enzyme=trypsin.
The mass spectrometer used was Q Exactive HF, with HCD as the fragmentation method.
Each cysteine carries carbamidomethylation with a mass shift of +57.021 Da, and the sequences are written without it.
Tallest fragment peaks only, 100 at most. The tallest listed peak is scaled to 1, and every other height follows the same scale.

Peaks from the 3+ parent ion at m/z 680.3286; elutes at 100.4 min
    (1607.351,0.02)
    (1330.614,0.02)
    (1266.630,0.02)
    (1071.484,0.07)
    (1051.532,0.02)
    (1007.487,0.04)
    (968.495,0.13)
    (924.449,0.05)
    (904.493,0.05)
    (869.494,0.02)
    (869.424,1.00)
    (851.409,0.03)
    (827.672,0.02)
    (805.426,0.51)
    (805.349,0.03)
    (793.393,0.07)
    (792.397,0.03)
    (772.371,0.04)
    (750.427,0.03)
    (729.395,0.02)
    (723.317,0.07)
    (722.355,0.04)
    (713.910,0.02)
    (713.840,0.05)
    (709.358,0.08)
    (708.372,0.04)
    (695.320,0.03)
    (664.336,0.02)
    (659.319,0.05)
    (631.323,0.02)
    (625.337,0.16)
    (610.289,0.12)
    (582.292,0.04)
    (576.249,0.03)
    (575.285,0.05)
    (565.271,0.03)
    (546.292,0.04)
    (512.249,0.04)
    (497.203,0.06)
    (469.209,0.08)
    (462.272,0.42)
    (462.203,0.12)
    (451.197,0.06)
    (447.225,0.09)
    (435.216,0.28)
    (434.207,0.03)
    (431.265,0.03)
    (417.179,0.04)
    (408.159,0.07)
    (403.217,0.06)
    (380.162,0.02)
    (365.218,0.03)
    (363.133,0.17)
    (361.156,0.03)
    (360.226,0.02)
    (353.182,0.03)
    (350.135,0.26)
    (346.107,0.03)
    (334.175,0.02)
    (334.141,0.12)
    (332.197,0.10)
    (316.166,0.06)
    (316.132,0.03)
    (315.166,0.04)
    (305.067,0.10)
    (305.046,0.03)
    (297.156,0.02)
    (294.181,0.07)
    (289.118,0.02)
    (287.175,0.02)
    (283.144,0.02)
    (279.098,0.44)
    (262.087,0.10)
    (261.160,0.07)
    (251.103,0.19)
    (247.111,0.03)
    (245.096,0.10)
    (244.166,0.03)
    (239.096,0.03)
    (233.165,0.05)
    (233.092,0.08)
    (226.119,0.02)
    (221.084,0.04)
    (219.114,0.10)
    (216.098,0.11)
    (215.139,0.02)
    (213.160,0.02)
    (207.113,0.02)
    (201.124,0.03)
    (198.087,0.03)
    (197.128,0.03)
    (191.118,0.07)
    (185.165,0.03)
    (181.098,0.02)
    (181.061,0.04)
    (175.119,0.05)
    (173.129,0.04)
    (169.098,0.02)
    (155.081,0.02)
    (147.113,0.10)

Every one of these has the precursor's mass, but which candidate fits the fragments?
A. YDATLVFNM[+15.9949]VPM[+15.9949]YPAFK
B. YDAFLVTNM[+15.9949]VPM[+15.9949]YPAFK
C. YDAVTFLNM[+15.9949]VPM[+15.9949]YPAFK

Option B. b and y ions matched: 13 for A, 17 for B and 13 for C.

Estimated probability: 0.99
Matched peaks:
147.11	y_1
169.10	internal-PA
173.13	internal-VT-CO
185.17	internal-LV-CO
191.12	internal-AF-CO
197.13	internal-VP
198.09	internal-TN-H2O
201.12	internal-VT
213.16	internal-LV
216.10	internal-TN
219.11	internal-AF
233.17	internal-FL-CO
245.10	internal-PM[+15.9949]
247.11	internal-M[+15.9949]V
251.10	a_2
261.16	internal-FL
262.09	internal-NM[+15.9949]
279.10	b_2
294.18	y_2
297.16	internal-VTN-H2O
315.17	internal-VTN
316.17	internal-PAF
332.20	internal-AFL
334.14	internal-DAF
350.14	b_3
360.23	internal-FLV
361.16	internal-NM[+15.9949]V
363.13	internal-TNM[+15.9949]
365.22	y_3
403.22	y_7-CH4SO++
408.16	internal-PM[+15.9949]Y
431.27	internal-AFLV
435.22	y_7++
447.23	internal-DAFL
462.20	internal-VTNM[+15.9949]
462.27	y_4
469.21	a_4
497.20	b_4
576.25	internal-PM[+15.9949]YPA
582.29	a_5
610.29	b_5
625.34	y_5
708.37	y_6-CH4SO
709.36	b_6
723.32	internal-PM[+15.9949]YPAF
772.37	y_6
792.40	b_7-H2O
805.43	y_7-CH4SO
869.42	y_7
904.49	y_8-CH4SO
924.45	b_8
968.50	y_8
1007.49	b_9-CH4SO
1051.53	y_9-CH4SO
1071.48	b_9
1330.61	y_11